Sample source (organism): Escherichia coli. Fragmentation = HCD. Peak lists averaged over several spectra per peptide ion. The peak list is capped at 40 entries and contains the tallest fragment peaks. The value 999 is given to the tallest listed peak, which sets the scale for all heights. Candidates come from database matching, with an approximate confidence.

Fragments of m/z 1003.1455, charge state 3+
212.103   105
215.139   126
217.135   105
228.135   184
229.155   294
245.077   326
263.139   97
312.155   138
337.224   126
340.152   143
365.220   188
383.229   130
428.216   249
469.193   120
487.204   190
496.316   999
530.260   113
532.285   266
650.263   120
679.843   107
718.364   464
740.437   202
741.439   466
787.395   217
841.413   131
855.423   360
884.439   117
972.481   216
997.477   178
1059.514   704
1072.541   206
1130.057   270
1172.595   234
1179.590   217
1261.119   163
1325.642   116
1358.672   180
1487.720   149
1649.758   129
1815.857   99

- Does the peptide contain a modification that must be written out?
  No, there is none to report.

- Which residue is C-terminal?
  Arginine [R].

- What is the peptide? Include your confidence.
  1. EDIEYVDSIKNDVEWLGFHWSGNVR: firm

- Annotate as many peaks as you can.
  1059.514,y(9)
718.364,y(6)
855.423,y(7)
245.077,b(2)
1130.057,y(19) 2+
532.285,y(5)
428.216,y(7) 2+
1172.595,y(10)
1179.590,y(20) 2+
972.481,y(16) 2+
1072.541,y(18) 2+
487.204,b(4)
1358.672,y(11)
997.477,precursor-NH3 3+
1261.119,y(21) 2+
1487.720,y(12)
340.152,b(3)-H2O
1649.758,b(14)
650.263,b(5)
469.193,b(4)-H2O
1325.642,y(22) 2+
530.260,y(9) 2+
679.843,y(11) 2+
1815.857,y(15)
263.139,int. YV